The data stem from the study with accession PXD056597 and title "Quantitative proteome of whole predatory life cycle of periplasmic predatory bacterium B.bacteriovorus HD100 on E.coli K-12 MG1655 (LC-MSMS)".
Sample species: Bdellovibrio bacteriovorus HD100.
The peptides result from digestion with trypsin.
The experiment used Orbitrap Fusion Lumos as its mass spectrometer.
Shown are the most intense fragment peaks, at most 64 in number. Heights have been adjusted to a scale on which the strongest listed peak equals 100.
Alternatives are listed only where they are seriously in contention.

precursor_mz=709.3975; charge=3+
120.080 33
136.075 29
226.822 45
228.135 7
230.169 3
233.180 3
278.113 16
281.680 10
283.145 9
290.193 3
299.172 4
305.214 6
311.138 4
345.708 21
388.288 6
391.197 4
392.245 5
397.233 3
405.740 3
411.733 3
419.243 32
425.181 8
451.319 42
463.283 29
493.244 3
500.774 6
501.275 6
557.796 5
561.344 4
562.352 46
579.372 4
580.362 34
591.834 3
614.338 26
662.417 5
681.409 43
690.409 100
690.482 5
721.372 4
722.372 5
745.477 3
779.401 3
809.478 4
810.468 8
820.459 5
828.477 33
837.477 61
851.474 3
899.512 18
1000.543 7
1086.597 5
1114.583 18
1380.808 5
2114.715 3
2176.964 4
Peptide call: [TMTpro]-SAVQFYNLAFTEK[TMTpro], firm
Elemental formula: C87[13C]14H154N18[15N]4O27 | Calculated mass: 2125.1705 Da | Precursor error: +0.1 ppm | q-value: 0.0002
Matched peaks:
120.080 33 immonium F
136.075 29 immonium Y
226.822 45 unknown
228.135 7 internal VQ
230.169 3 unknown
233.180 3 unknown
278.113 16 internal YN
281.680 10 y2-H2O(2+)
283.145 9 internal FY-CO
290.193 3 unknown
299.172 4 internal AVQ
305.214 6 intact tag
311.138 4 internal FY
345.708 21 unknown
388.288 6 unknown
391.197 4 internal YNL
392.245 5 b1
397.233 3 unknown
405.740 3 y4-H2O(2+)
411.733 3 unknown
419.243 32 unknown
425.181 8 internal FYN
451.319 42 y1
463.283 29 b2
493.244 3 unknown
500.774 6 unknown
501.275 6 unknown
557.796 5 unknown
561.344 4 unknown
562.352 46 b3
579.372 4 unknown
580.362 34 y2
591.834 3 unknown
614.338 26 unknown
662.417 5 a4
681.409 43 y3
690.409 100 b4
690.482 5 unknown
721.372 4 unknown
722.372 5 unknown
745.477 3 unknown
779.401 3 unknown
809.478 4 a5
810.468 8 y4-H2O
820.459 5 unknown
828.477 33 y4
837.477 61 b5
851.474 3 unknown
899.512 18 y5
1000.543 7 b6
1086.597 5 unknown
1114.583 18 b7
1380.808 5 unknown
2114.715 3 unknown
2176.964 4 unknown